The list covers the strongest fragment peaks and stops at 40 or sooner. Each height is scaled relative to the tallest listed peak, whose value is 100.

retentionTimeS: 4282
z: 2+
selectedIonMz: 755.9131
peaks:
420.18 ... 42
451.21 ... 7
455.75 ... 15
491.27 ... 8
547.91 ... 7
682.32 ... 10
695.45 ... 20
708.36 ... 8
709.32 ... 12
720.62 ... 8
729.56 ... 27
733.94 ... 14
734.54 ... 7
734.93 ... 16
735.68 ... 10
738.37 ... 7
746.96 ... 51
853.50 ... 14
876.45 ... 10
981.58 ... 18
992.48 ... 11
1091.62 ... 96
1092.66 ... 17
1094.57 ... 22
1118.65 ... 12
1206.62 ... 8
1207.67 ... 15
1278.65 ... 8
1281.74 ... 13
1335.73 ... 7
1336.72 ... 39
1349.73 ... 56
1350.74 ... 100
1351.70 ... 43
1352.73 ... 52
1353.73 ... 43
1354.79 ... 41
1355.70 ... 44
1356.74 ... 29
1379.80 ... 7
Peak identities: 1091.62 (y11), 746.96 (precursor-H2O^2), 420.18 (b1), 1336.72 (b11), 729.56 (y7), 1094.57 (b9), 981.58 (b8), 1092.66 (y11+i), 1207.67 (b10), 853.50 (b6), 876.45 (y8)
Match: (+304.21)-DGGTFAGALIER, probability 0.99
Monoisotopic mass: 1509.8112 Da | Precursor error: +0.3 ppm | Explained intensity: 36% | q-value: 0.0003 | Source protein: Desferrioxamine E biosynthesis protein DesD, Siderophore synthetase superfamily, group C, Siderophore synthetase component, ligase (KY5_2924, A0A291Q8I5) | Residues: 393-404 | Residues whose order the peaks leave open: G2-T4, G7-A8

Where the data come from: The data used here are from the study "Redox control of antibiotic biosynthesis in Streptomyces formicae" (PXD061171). Origin (species): Streptomyces formicae. Conditions of this sample: material: whole-cell biomass; medium: SFM agar; time: 5 days growth. Peptides were produced with trypsin as the protease. Recorded with CID fragmentation (instrument: Orbitrap Eclipse). Low-resolution MS/MS; allow 0.5 m/z on fragment masses.